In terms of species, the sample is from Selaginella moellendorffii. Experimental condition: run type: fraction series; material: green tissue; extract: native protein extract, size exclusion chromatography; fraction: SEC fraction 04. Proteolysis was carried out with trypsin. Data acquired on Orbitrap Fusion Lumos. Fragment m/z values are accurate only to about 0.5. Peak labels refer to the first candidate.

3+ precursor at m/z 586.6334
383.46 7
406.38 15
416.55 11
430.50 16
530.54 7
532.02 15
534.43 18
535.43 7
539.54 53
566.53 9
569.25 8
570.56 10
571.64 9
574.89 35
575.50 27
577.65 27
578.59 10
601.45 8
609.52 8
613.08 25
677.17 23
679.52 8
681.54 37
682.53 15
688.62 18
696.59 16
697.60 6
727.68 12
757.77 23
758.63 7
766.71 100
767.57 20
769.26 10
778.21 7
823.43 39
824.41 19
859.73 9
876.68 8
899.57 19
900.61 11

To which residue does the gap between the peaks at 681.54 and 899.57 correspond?
Subtraction gives 218.03, which matches the residue mass of tryptophan (W) with dioxidation (218.07).

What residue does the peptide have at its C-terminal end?
That is lysine (K).

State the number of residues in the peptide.
14 residues.

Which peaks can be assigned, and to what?
406.38	y4
534.43	y5 +Q
681.54	y6 +F
899.57	y7 +W[+31.9898]
532.02	y8++ +Y
575.50	y9++ +S
688.62	y11++ +PE
766.71	y12++ +R
383.46	b3 +ILR
609.52	b5 +PE
696.59	b6 +S
859.73	b7 +Y
430.50	b7++
539.54	b8++ +W[+31.9898]
613.08	b9++ +F
677.17	b10++ +Q
727.68	b11++ +T
778.21	b12++ +T
566.53	y9-H2O++
530.54	b8-H2O++
535.43	y5 13C
682.53	y6 13C
697.60	b6 13C
900.61	y7 13C

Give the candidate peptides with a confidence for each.
ILRPESYW[+31.9898]FQTTGK (probable, 90%)

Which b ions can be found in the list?
b3, b5, b6, b7, b8, b9, b10, b11 and b12.

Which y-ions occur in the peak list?
y4, y5, y6, y7, y8, y9, y11 and y12.

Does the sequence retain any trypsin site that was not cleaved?
Zero.